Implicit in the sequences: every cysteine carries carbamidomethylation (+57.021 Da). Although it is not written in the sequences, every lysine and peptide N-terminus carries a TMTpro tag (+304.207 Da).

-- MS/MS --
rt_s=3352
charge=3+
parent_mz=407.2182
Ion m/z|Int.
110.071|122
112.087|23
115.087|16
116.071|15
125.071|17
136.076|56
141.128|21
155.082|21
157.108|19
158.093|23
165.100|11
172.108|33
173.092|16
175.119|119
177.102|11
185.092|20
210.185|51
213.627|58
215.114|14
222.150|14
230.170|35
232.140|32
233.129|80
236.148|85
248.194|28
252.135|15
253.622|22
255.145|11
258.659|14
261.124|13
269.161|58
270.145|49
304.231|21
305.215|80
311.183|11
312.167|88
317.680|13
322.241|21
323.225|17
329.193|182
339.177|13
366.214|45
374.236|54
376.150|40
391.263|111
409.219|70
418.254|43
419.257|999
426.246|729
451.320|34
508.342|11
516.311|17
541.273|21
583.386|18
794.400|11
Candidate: NPYDPPGR [almost certain, 99%]
Elemental formula: C48[13C]7H83N13[15N]2O16 | Monoisotopic mass: 1218.6318 Da | Species: Homo sapiens | Measured neutral mass: 1218.633 Da | Order taken from the database: none
Fragment ions: imm. R-NH3 = 112.087; imm. Y = 136.076; int(PG) = 155.082; y1-H2O = 157.108; y1-NH3 = 158.093; y3 2+ = 165.100; y1 = 175.119; y4 2+ = 213.627; y2-NH3 = 215.114; y2 = 232.140; int(PY-CO) = 233.129; int(PPG) = 252.135; int(PY) = 261.124; whole tag = 305.215; y3-H2O = 311.183; y3-NH3 = 312.167; y3 = 329.193; int(PYD) = 376.150; a1 = 391.263; y4-NH3 = 409.219; b1 = 419.257; y4 = 426.246; b2 = 516.311; y5 = 541.273; b4 = 794.400

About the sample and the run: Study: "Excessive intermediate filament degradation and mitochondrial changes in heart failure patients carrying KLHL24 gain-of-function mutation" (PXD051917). Source organism: Homo sapiens. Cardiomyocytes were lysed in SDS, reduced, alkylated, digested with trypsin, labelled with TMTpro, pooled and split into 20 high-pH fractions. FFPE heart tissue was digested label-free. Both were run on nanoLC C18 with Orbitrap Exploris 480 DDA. Protein cleavage by trypsin. How were the spectra acquired? On Orbitrap Exploris 480, using HCD.